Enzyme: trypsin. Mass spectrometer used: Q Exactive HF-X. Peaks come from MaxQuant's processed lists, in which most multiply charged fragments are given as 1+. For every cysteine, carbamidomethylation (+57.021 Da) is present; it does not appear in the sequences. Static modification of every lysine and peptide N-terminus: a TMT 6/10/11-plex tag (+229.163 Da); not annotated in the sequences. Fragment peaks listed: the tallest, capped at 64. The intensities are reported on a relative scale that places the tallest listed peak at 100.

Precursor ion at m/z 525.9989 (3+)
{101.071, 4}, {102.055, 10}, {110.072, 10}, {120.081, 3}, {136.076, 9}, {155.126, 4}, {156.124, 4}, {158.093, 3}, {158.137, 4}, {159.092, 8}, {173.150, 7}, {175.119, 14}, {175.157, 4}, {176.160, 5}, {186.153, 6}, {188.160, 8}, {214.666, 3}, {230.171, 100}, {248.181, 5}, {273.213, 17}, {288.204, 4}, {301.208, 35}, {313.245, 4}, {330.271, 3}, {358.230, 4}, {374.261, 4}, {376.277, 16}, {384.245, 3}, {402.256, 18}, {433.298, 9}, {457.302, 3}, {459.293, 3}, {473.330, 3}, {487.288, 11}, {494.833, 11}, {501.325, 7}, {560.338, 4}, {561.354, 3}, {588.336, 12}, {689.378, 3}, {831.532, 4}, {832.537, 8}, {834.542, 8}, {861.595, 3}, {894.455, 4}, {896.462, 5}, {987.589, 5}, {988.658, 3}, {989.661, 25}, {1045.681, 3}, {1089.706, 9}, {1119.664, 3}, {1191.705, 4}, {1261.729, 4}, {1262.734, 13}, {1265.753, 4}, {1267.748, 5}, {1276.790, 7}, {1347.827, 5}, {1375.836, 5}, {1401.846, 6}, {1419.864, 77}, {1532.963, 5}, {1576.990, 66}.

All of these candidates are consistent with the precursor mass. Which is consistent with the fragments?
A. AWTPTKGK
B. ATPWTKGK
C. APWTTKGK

It's A: AWTPTKGK.

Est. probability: 98%
Peaks accounted for: 376.277 y1 | 433.298 y2 | 988.658 y5 | 494.833 y5(2+) | 1089.706 y6 | 301.208 b1 | 487.288 b2 | 588.336 b3 | 273.213 a1 | 459.293 a2 | 560.338 a3 | 159.092 imm. W | 230.171 intact tag